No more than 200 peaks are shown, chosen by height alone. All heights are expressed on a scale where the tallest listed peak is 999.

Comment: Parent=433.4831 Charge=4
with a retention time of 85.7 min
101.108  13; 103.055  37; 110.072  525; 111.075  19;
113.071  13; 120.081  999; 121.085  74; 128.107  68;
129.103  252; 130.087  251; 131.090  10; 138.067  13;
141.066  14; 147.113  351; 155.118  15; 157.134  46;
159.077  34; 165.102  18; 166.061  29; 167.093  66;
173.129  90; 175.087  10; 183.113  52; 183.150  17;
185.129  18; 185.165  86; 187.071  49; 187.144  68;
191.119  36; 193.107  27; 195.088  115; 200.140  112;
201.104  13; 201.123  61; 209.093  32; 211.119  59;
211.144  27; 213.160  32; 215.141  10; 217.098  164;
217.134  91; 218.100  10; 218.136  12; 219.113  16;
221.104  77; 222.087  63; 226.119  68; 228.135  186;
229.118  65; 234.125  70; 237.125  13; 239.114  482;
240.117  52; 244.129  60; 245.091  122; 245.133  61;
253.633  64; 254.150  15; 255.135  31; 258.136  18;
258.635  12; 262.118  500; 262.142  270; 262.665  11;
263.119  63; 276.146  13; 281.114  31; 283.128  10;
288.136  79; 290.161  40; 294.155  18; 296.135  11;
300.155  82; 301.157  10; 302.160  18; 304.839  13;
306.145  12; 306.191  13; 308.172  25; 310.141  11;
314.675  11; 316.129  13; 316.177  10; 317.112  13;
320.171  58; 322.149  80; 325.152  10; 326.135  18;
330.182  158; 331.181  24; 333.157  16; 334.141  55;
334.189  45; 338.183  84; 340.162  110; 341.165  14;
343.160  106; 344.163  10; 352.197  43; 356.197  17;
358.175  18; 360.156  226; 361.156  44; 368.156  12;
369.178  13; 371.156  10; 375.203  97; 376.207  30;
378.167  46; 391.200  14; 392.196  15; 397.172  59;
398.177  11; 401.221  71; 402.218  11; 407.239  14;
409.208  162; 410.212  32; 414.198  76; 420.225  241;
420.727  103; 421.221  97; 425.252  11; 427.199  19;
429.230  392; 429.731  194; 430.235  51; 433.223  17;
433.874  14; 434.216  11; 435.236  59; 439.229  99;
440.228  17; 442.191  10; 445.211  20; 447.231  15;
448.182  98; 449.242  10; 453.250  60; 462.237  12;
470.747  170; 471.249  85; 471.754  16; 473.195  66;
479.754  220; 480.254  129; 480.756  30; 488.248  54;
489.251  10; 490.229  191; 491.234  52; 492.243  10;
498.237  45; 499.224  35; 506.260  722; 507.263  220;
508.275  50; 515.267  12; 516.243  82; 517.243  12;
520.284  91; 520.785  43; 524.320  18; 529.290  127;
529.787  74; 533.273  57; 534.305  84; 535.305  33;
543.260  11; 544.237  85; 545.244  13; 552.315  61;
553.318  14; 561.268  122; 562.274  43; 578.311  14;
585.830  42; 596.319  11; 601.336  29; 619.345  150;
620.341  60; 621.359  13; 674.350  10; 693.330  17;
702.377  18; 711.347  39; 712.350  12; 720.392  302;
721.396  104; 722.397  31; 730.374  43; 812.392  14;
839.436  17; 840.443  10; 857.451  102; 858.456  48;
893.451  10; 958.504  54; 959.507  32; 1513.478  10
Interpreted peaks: 101.11 immonium K; 110.07 immonium H; 111.08 immonium H 13C; 120.08 immonium F; 121.09 immonium F 13C; 129.10 y_1-H2O; 130.09 y_1-NH3; 131.09 y_1-NH3 13C; 147.11 y_1; 157.13 int. AL-CO; 159.08 int. DA-CO; 173.13 int. VT-CO; 183.11 int. VT-H2O; 183.15 int. LP-CO; 185.13 int. AL; 185.17 int. LV-CO; 187.07 int. DA; 187.14 int. TL-CO; 200.14 int. NL-CO; 201.12 int. VT; 211.12 int. TH-CO; 211.14 int. LP; 213.16 int. LV; 215.14 int. TL; 221.10 int. TH-H2O; 228.14 int. NL; 229.12 int. LD; 234.13 a_2; 239.11 int. TH; 240.12 int. TH 13C; 244.13 y_2-H2O; 245.09 b_2-NH3; 253.63 y_4^2; 262.12 b_2; 262.14 y_2; 263.12 b_2 13C; 300.16 int. LDA; 301.16 int. LDA 13C; 320.17 y_8^3; 322.15 int. THT-H2O; 334.19 int. HTL-H2O; 338.18 int. VTH; 340.16 int. THT; 341.17 int. THT 13C; 343.16 int. NLD; 344.16 int. NLD 13C; 352.20 int. HTL; 358.18 b_3-NH3; 360.16 int. PFD; 361.16 int. PFD 13C; 375.20 b_3; 376.21 b_3 13C; 391.20 y_3-H2O; 409.21 y_3; 410.21 y_3 13C; 414.20 int. NLDA; 420.23 y_7-H2O^2; 420.73 y_7-H2O^2 13C; 429.23 y_7^2; 429.73 y_7^2 13C; 430.24 y_7^2 13C2; 439.23 int. VTHT; 462.24 a_4; 470.75 y_8-H2O^2; 471.25 y_8-H2O^2 13C; 471.75 y_8-H2O^2 13C2; 479.75 y_8^2; 480.25 y_8^2 13C; 480.76 y_8^2 13C2; 488.25 y_4-H2O; 489.25 y_4-H2O 13C; 490.23 b_4; 491.23 b_4 13C; 506.26 y_4; 507.26 y_4 13C; 520.28 y_9-H2O^2; 520.79 y_9-H2O^2 13C; 529.29 y_9^2; 529.79 y_9^2 13C; 533.27 a_5; 543.26 b_5-H2O; 544.24 b_5-NH3; 545.24 b_5-NH3 13C; 561.27 b_5; 562.27 b_5 13C; 585.83 y_10^2; 601.34 y_5-H2O; 619.35 y_5; 674.35 b_6; 702.38 y_6-H2O; 720.39 y_6; 721.40 y_6 13C; 722.40 y_6 13C2; 839.44 y_7-H2O; 840.44 y_7-H2O 13C; 857.45 y_7; 858.46 y_7 13C; 958.50 y_8; 959.51 y_8 13C
Best match: FNLDALVTHTLPFDK (99%)
Monoisotopic mass: 1729.9039 Da; Mass error: -0.4 ppm; Explained intensity: 78%; Source protein: All-trans-retinol dehydrogenase [NAD(+)] ADH4 (ADH4, P08319); Species: Homo sapiens; Residues whose order the peaks leave open: F1-N2

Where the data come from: The specimen is from Homo sapiens. The proteins had been digested by trypsin. Peptides were fragmented with HCD.